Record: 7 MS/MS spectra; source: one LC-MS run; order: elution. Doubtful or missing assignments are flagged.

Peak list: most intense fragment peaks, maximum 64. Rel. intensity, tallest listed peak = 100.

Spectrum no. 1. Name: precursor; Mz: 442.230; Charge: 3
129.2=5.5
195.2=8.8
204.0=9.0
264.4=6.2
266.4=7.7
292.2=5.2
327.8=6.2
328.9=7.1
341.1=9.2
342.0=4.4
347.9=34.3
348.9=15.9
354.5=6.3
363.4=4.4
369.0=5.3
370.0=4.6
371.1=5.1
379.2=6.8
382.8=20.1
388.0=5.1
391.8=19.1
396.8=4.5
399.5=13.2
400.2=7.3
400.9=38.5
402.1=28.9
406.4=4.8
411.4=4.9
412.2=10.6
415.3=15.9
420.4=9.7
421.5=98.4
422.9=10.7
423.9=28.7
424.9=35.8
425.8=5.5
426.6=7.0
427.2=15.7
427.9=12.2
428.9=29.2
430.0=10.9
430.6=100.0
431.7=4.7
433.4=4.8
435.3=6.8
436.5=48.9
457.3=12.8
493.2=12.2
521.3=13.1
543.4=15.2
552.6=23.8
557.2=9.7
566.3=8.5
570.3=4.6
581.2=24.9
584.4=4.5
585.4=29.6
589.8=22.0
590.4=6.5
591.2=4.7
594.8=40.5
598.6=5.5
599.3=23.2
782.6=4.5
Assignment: HGGYKPTD[+57.0215]KHK, probability 60%; alternatively HGGYKPTDK[+57.0215]HK, probability 5%; alternatively HGGYKPTDKH[+57.0215]K, probability 5%
The site of the modification is ambiguous.
Peak labels (best match):
129.2=5.5 "y1-H2O"
195.2=8.8 "b2"
204.0=9.0 "n/a"
264.4=6.2 "n/a"
266.4=7.7 "n/a"
292.2=5.2 "n/a"
327.8=6.2 "n/a"
328.9=7.1 "n/a"
341.1=9.2 "n/a"
342.0=4.4 "n/a"
347.9=34.3 "b9+++"
348.9=15.9 "n/a"
354.5=6.3 "n/a"
363.4=4.4 "n/a"
369.0=5.3 "n/a"
370.0=4.6 "n/a"
371.1=5.1 "n/a"
379.2=6.8 "n/a"
382.8=20.1 "n/a"
388.0=5.1 "n/a"
391.8=19.1 "y6++"
396.8=4.5 "n/a"
399.5=13.2 "n/a"
400.2=7.3 "n/a"
400.9=38.5 "n/a"
402.1=28.9 "n/a"
406.4=4.8 "n/a"
411.4=4.9 "n/a"
412.2=10.6 "y3"
415.3=15.9 "b4"
420.4=9.7 "n/a"
421.5=98.4 "n/a"
422.9=10.7 "n/a"
423.9=28.7 "n/a"
424.9=35.8 "n/a"
425.8=5.5 "n/a"
426.6=7.0 "n/a"
427.2=15.7 "n/a"
427.9=12.2 "n/a"
428.9=29.2 "n/a"
430.0=10.9 "n/a"
430.6=100.0 "n/a"
431.7=4.7 "n/a"
433.4=4.8 "n/a"
435.3=6.8 "n/a"
436.5=48.9 "prec-H2O+++"
457.3=12.8 "b8++"
493.2=12.2 "n/a"
521.3=13.1 "b9++"
543.4=15.2 "b5"
552.6=23.8 "n/a"
557.2=9.7 "n/a"
566.3=8.5 "n/a"
570.3=4.6 "n/a"
581.2=24.9 "n/a"
584.4=4.5 "y4"
585.4=29.6 "n/a"
589.8=22.0 "b10++"
590.4=6.5 "n/a"
591.2=4.7 "n/a"
594.8=40.5 "n/a"
598.6=5.5 "n/a"
599.3=23.2 "n/a"
782.6=4.5 "y6"

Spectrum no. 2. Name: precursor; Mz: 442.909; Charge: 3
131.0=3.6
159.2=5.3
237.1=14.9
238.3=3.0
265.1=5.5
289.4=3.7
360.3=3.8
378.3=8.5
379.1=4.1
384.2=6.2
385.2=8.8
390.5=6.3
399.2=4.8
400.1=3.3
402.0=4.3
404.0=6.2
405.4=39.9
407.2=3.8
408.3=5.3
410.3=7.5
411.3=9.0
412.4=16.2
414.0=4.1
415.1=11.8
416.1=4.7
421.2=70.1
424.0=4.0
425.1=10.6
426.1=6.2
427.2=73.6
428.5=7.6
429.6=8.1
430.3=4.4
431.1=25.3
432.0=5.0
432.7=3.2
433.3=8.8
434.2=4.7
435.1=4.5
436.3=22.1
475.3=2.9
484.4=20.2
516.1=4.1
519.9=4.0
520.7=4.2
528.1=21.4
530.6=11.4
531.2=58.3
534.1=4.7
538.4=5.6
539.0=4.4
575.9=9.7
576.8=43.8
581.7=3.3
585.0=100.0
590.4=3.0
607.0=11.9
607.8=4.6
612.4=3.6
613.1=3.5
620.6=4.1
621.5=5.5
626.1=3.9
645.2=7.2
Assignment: SANSPDGKK[+57.0215]LPR, probability 35%; alternatively SANSPDGK[+57.0215]KLPR, probability 25%
The site of the modification is ambiguous.
Peak labels (best match):
131.0=3.6 "n/a"
159.2=5.3 "b2"
237.1=14.9 "n/a"
238.3=3.0 "n/a"
265.1=5.5 "n/a"
289.4=3.7 "n/a"
360.3=3.8 "n/a"
378.3=8.5 "y6++"
379.1=4.1 "n/a"
384.2=6.2 "n/a"
385.2=8.8 "y3"
390.5=6.3 "n/a"
399.2=4.8 "n/a"
400.1=3.3 "n/a"
402.0=4.3 "n/a"
404.0=6.2 "n/a"
405.4=39.9 "n/a"
407.2=3.8 "n/a"
408.3=5.3 "n/a"
410.3=7.5 "n/a"
411.3=9.0 "n/a"
412.4=16.2 "n/a"
414.0=4.1 "n/a"
415.1=11.8 "n/a"
416.1=4.7 "n/a"
421.2=70.1 "n/a"
424.0=4.0 "n/a"
425.1=10.6 "n/a"
426.1=6.2 "n/a"
427.2=73.6 "n/a"
428.5=7.6 "n/a"
429.6=8.1 "n/a"
430.3=4.4 "n/a"
431.1=25.3 "n/a"
432.0=5.0 "n/a"
432.7=3.2 "n/a"
433.3=8.8 "n/a"
434.2=4.7 "n/a"
435.1=4.5 "n/a"
436.3=22.1 "n/a"
475.3=2.9 "n/a"
484.4=20.2 "y8++"
516.1=4.1 "n/a"
519.9=4.0 "n/a"
520.7=4.2 "n/a"
528.1=21.4 "y9++"
530.6=11.4 "n/a"
531.2=58.3 "n/a"
534.1=4.7 "n/a"
538.4=5.6 "n/a"
539.0=4.4 "n/a"
575.9=9.7 "y10-H2O++"
576.8=43.8 "b11++"
581.7=3.3 "n/a"
585.0=100.0 "y10++"
590.4=3.0 "n/a"
607.0=11.9 "n/a"
607.8=4.6 "n/a"
612.4=3.6 "n/a"
613.1=3.5 "n/a"
620.6=4.1 "n/a"
621.5=5.5 "n/a"
626.1=3.9 "n/a"
645.2=7.2 "n/a"

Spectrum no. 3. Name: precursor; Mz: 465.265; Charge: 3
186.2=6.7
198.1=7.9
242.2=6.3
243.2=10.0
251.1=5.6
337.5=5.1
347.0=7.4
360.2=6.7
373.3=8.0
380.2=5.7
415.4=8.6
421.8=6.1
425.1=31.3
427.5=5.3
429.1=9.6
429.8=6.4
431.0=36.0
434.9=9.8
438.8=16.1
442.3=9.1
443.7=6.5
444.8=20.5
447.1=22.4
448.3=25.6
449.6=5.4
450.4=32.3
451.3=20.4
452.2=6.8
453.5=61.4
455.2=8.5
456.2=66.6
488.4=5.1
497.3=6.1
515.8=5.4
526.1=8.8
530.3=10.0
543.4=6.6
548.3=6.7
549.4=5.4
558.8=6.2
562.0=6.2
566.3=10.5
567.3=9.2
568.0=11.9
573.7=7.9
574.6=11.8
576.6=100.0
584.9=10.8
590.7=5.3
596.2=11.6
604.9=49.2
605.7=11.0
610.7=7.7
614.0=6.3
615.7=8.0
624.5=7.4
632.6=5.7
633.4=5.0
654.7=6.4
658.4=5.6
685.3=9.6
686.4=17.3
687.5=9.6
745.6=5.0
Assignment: unidentified

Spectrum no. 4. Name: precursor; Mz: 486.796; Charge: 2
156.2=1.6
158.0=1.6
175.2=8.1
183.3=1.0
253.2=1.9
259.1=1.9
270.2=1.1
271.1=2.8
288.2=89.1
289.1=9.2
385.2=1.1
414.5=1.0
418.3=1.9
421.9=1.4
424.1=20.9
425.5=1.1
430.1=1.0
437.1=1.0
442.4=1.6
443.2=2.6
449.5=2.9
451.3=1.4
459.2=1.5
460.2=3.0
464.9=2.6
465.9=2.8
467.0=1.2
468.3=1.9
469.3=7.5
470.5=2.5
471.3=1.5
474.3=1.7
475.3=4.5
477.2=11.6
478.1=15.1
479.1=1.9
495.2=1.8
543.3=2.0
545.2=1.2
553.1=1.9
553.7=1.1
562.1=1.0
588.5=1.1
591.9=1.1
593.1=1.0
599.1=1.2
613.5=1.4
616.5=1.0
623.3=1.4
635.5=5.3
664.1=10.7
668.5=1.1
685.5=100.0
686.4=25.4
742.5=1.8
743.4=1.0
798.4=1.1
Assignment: no confident match

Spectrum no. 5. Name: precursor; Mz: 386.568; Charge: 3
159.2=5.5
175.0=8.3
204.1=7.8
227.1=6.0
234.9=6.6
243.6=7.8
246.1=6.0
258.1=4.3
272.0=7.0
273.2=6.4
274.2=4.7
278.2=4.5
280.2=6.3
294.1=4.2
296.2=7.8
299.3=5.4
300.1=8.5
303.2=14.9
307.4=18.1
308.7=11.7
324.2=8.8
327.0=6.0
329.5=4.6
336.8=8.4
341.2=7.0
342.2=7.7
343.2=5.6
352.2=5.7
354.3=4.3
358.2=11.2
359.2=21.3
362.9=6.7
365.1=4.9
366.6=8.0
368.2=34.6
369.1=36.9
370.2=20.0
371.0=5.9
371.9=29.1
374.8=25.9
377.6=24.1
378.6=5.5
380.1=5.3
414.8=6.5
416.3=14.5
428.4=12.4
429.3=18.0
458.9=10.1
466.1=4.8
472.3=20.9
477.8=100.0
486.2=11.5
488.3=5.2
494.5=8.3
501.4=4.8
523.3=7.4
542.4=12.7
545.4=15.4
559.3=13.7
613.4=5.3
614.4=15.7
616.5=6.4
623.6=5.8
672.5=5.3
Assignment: no confident match

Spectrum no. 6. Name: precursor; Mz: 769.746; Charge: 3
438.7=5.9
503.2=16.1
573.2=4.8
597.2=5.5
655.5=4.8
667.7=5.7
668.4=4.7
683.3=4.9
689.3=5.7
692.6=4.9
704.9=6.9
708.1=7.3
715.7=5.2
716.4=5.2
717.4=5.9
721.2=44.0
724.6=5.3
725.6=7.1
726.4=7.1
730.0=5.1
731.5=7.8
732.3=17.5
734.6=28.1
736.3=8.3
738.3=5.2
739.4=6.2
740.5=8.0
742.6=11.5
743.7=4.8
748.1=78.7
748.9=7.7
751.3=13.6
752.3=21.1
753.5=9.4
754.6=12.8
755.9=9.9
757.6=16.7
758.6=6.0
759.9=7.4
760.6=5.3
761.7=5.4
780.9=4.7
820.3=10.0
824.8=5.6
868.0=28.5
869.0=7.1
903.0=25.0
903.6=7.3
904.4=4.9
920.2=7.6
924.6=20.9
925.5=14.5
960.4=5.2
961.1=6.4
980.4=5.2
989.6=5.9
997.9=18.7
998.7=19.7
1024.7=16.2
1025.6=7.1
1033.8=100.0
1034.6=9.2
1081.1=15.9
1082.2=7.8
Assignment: IKAFLSSPEHVNRPIN[+0.9840]GNGKQ, probability 90%
PTMs: deamidation on N16 | Cleavages seen: 7 of 20 | Residues the ladder does not order: I1-K2, S6-R13, P14-N16, G17-K20
Peak labels:
438.7=5.9 "n/a"
503.2=16.1 "y5"
573.2=4.8 "n/a"
597.2=5.5 "n/a"
655.5=4.8 "n/a"
667.7=5.7 "n/a"
668.4=4.7 "n/a"
683.3=4.9 "n/a"
689.3=5.7 "n/a"
692.6=4.9 "n/a"
704.9=6.9 "n/a"
708.1=7.3 "n/a"
715.7=5.2 "n/a"
716.4=5.2 "n/a"
717.4=5.9 "n/a"
721.2=44.0 "b20+++"
724.6=5.3 "n/a"
725.6=7.1 "n/a"
726.4=7.1 "n/a"
730.0=5.1 "n/a"
731.5=7.8 "n/a"
732.3=17.5 "y13++ or y20+++"
734.6=28.1 "n/a"
736.3=8.3 "n/a"
738.3=5.2 "n/a"
739.4=6.2 "n/a"
740.5=8.0 "b13++"
742.6=11.5 "n/a"
743.7=4.8 "n/a"
748.1=78.7 "n/a"
748.9=7.7 "n/a"
751.3=13.6 "n/a"
752.3=21.1 "n/a"
753.5=9.4 "n/a"
754.6=12.8 "n/a"
755.9=9.9 "n/a"
757.6=16.7 "n/a"
758.6=6.0 "n/a"
759.9=7.4 "n/a"
760.6=5.3 "n/a"
761.7=5.4 "n/a"
780.9=4.7 "n/a"
820.3=10.0 "n/a"
824.8=5.6 "n/a"
868.0=28.5 "y16++"
869.0=7.1 "n/a"
903.0=25.0 "b16++"
903.6=7.3 "n/a"
904.4=4.9 "n/a"
920.2=7.6 "n/a"
924.6=20.9 "y17++"
925.5=14.5 "n/a"
960.4=5.2 "n/a"
961.1=6.4 "n/a"
980.4=5.2 "n/a"
989.6=5.9 "n/a"
997.9=18.7 "y18++"
998.7=19.7 "n/a"
1024.7=16.2 "y19-H2O++"
1025.6=7.1 "n/a"
1033.8=100.0 "y19++"
1034.6=9.2 "n/a"
1081.1=15.9 "b20++"
1082.2=7.8 "n/a"

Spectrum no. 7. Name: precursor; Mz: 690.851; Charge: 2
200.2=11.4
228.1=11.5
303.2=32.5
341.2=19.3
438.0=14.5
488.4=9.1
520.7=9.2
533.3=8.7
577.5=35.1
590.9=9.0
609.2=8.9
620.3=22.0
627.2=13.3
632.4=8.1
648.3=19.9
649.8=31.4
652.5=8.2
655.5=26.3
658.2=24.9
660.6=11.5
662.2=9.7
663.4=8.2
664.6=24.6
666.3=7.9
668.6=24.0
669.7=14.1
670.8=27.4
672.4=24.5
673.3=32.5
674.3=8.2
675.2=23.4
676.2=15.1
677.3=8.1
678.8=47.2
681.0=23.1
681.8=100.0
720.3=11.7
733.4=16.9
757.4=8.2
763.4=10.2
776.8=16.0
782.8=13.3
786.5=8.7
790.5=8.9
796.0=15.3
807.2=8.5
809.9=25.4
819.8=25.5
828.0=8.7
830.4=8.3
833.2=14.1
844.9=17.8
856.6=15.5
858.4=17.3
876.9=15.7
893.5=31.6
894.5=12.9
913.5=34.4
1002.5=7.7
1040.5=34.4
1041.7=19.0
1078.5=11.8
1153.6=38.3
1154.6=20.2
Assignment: [+57.0215]-AVLFC[+57.0215]LSDDKR, probability 70%
Peak labels:
200.2=11.4 "a2"
228.1=11.5 "b2"
303.2=32.5 "y2"
341.2=19.3 "b3"
438.0=14.5 "n/a"
488.4=9.1 "n/a"
520.7=9.2 "y8++"
533.3=8.7 "y4"
577.5=35.1 "y9++"
590.9=9.0 "n/a"
609.2=8.9 "n/a"
620.3=22.0 "y5"
627.2=13.3 "n/a"
632.4=8.1 "n/a"
648.3=19.9 "b5"
649.8=31.4 "n/a"
652.5=8.2 "n/a"
655.5=26.3 "n/a"
658.2=24.9 "n/a"
660.6=11.5 "n/a"
662.2=9.7 "n/a"
663.4=8.2 "n/a"
664.6=24.6 "n/a"
666.3=7.9 "n/a"
668.6=24.0 "n/a"
669.7=14.1 "n/a"
670.8=27.4 "n/a"
672.4=24.5 "n/a"
673.3=32.5 "n/a"
674.3=8.2 "n/a"
675.2=23.4 "n/a"
676.2=15.1 "n/a"
677.3=8.1 "n/a"
678.8=47.2 "n/a"
681.0=23.1 "n/a"
681.8=100.0 "prec-H2O++"
720.3=11.7 "n/a"
733.4=16.9 "y6"
757.4=8.2 "n/a"
763.4=10.2 "n/a"
776.8=16.0 "n/a"
782.8=13.3 "n/a"
786.5=8.7 "n/a"
790.5=8.9 "n/a"
796.0=15.3 "n/a"
807.2=8.5 "n/a"
809.9=25.4 "n/a"
819.8=25.5 "n/a"
828.0=8.7 "n/a"
830.4=8.3 "b7-H2O"
833.2=14.1 "n/a"
844.9=17.8 "n/a"
856.6=15.5 "n/a"
858.4=17.3 "n/a"
876.9=15.7 "n/a"
893.5=31.6 "y7"
894.5=12.9 "y7 13C"
913.5=34.4 "n/a"
1002.5=7.7 "n/a"
1040.5=34.4 "y8"
1041.7=19.0 "n/a"
1078.5=11.8 "b9"
1153.6=38.3 "y9"
1154.6=20.2 "y9 13C"

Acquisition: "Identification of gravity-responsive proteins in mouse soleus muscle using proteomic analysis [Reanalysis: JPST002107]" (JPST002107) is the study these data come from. The sample was taken from Mus musculus. Enzyme: trypsin. Data were collected on LTQ Orbitrap Elite. Fragment masses are of low resolution, good to about 0.5 m/z.